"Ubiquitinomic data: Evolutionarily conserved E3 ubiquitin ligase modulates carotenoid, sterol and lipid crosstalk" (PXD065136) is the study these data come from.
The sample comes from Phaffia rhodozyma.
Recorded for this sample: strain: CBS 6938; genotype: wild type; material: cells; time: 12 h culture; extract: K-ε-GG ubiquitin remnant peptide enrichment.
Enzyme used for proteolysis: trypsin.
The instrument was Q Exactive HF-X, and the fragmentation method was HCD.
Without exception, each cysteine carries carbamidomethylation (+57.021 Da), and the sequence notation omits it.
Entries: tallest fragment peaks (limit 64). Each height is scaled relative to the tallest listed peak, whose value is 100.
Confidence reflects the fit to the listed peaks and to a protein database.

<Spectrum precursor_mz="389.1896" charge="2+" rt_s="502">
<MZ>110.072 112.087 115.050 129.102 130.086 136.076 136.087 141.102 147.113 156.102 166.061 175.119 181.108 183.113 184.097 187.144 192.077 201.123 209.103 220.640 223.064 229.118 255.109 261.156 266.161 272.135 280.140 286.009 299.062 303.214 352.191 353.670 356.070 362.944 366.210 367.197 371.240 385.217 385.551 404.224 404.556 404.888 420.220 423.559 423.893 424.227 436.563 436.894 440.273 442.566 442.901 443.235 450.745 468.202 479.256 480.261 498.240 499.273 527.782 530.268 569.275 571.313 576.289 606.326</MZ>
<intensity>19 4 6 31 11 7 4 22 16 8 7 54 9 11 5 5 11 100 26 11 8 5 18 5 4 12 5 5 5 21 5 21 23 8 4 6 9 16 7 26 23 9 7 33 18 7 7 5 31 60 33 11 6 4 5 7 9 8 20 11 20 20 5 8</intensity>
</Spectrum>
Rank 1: AHAMGYK (prob. 99%)
Modified residues: none
Elemental formula: C34H52N10O9S
Theoretical neutral mass: 776.3639 Da
Bonds covered: 6 of 6
Cleavage: one end was not made by the enzyme
Residues whose order the peaks leave open: none
Matched peaks: 110.072 -> imm H; 129.102 -> y1-H2O; 130.086 -> y1-NH3; 136.076 -> imm Y; 147.113 -> y1; 181.108 -> a2; 209.103 -> b2; 280.140 -> b3; 353.670 -> y6++; 367.197 -> y3; 468.202 -> b5; 498.240 -> y4; 569.275 -> y5